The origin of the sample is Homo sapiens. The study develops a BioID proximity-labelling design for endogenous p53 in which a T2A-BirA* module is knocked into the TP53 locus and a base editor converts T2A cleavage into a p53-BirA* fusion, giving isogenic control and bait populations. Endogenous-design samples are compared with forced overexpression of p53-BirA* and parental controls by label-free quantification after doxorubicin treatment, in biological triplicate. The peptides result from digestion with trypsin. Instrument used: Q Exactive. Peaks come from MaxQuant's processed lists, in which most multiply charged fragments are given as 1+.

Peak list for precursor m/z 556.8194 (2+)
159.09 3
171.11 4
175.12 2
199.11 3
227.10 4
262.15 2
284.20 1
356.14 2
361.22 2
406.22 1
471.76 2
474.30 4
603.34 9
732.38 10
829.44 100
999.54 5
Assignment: LGLPEELVSR - 99%
Formula: C49H85N13O16 | Explained intensity: 98% | Protein match: GMP synthase [glutamine-hydrolyzing] (GMPS, P49915) | Location: 426-435 | Observed mass: 1111.624 Da | Residues whose order the peaks leave open: none
Matched peaks:
  171.11 b2
  175.12 y1
  199.11 int PE-CO
  227.10 int PE
  262.15 y2
  284.20 b3
  356.14 int PEE
  361.22 y3
  406.22 y7-H2O^2+
  471.76 y8^2+
  474.30 y4
  603.34 y5
  732.38 y6
  829.44 y7
  999.54 y9